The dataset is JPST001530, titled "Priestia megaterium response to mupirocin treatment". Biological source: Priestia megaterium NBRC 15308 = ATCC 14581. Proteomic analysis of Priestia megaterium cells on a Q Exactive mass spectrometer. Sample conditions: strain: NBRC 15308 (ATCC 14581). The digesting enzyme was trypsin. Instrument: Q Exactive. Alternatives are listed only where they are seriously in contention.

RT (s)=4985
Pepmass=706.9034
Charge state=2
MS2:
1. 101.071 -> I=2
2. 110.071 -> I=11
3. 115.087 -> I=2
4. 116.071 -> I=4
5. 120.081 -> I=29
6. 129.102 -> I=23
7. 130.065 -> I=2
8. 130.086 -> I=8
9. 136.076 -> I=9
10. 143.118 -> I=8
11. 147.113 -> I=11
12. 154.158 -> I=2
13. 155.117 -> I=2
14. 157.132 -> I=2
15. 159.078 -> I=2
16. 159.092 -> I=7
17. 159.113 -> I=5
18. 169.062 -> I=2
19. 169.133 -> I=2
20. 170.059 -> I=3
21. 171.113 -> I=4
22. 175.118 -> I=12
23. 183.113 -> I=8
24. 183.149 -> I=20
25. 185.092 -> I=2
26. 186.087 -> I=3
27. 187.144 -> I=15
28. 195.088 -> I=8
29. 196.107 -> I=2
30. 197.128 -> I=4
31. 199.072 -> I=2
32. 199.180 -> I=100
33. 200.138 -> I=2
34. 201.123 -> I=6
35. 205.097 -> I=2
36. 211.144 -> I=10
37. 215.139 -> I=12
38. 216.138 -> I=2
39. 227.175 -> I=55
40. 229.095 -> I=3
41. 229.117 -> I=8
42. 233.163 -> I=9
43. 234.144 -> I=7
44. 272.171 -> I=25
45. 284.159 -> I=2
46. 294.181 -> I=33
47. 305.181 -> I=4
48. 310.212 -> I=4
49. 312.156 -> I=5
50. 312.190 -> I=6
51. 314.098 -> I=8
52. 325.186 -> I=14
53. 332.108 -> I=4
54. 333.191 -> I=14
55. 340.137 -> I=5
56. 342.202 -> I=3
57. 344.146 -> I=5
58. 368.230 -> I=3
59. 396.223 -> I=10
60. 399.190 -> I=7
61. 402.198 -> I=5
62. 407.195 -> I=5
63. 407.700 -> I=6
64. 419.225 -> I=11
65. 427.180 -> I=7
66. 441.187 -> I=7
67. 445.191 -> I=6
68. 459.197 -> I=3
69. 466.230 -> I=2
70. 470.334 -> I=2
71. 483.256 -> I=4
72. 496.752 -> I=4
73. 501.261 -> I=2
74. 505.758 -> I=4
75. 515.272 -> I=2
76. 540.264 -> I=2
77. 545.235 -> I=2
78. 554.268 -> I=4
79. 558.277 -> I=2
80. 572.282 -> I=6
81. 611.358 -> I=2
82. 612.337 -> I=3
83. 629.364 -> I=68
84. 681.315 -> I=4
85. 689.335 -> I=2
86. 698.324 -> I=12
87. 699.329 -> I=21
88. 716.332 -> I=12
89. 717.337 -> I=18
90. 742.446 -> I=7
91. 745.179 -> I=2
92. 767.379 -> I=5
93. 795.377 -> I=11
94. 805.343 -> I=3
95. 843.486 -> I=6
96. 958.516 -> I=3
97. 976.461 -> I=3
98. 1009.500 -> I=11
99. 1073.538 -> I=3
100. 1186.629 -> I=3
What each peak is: [(199.180, "a2"), (629.364, "y6"), (227.175, "b2"), (294.181, "internal TLP-H2O"), (129.102, "y1-H2O"), (325.186, "internal PIN"), (419.225, "y4"), (147.113, "y1"), (396.223, "internal PINA"), (130.086, "y1-NH3"), (314.098, "internal DDT-H2O"), (742.446, "y7"), (234.144, "y2"), (312.190, "internal TLP"), (445.191, "internal LDDT"), (843.486, "y8"), (402.198, "y4-NH3"), (344.146, "internal LDD"), (305.181, "y3"), (332.108, "internal DDT"), (483.256, "internal PINAS"), (958.516, "y9"), (612.337, "y6-NH3"), (342.202, "internal LLD"), (1073.538, "y10"), (1186.629, "y11"), (216.138, "y2-H2O"), (611.358, "y6-H2O")]
Assignment: LLLDDTLPINASK (prob. 99%)
PTMs: none
Molecular formula: C63H109N15O21
Calculated monoisotopic mass: 1411.7922 Da
Matched intensity: 48%
Bonds covered: 10 of 12
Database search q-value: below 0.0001
Protein match: AAA domain protein (BG04_5702, A0A0B6AWQ9)
Taxon: Priestia megaterium
Likely interfering peptide: HGYTLGSPITLAVENNDWK, charge 3, m/z 705.69; its peaks: b2 195.088, y2 333.191, b4 459.197, b5 572.282, b7 716.332, y6 805.343